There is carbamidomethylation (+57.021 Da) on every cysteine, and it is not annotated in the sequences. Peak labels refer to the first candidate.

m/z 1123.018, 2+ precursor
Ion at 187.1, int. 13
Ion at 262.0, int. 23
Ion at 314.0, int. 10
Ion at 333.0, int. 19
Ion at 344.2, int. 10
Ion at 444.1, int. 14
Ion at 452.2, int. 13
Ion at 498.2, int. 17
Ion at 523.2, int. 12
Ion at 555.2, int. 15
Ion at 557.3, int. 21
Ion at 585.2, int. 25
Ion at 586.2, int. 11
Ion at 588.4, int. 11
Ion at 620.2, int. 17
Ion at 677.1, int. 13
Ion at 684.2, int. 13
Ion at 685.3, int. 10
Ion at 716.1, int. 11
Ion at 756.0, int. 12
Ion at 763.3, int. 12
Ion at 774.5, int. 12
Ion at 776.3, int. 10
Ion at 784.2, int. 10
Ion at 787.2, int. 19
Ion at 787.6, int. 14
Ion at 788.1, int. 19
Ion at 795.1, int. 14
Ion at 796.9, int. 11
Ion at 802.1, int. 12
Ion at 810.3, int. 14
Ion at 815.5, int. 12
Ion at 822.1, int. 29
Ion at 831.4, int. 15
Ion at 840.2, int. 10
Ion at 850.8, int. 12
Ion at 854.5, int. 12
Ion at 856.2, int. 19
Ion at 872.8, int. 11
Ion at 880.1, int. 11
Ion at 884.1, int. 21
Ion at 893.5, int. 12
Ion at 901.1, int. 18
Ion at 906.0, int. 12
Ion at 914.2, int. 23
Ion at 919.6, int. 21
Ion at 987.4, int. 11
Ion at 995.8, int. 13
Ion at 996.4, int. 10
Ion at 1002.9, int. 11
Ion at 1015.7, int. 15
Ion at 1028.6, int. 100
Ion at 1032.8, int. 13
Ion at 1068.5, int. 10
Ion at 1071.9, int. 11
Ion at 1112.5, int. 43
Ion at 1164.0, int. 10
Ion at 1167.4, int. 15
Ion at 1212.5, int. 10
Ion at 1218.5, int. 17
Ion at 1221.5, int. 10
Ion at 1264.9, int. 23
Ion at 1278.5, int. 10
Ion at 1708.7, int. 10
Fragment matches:
585.2 y5
684.2 y6 +V
840.2 y8 +GV
262.0 b2 +FN
333.0 b3 +A
810.3 b8-17
586.2 y5 13C
Call: FNALGNPLDSDM(+15.99)NGVVGSFM(+15.99)K [0.90]
Modifications: oxidation on M12 and oxidation on M20
Bond coverage: 5 of 20
Protein match: Stress protein (Tery_5053, Q10UW4)
Position in protein: 180-200
Taxon: Trichodesmium erythraeum
Observed mass: 2244.021 Da

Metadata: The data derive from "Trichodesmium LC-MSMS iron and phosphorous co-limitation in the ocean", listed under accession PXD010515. The sample was sourced from Trichodesmium erythraeum IMS101. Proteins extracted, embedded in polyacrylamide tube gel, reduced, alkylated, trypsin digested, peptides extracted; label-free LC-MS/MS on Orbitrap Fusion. Recorded for this sample: strain: IMS101. Digestion protease: trypsin. Source instrument: Orbitrap Fusion. Low-resolution MS/MS; allow 0.5 m/z on fragment masses.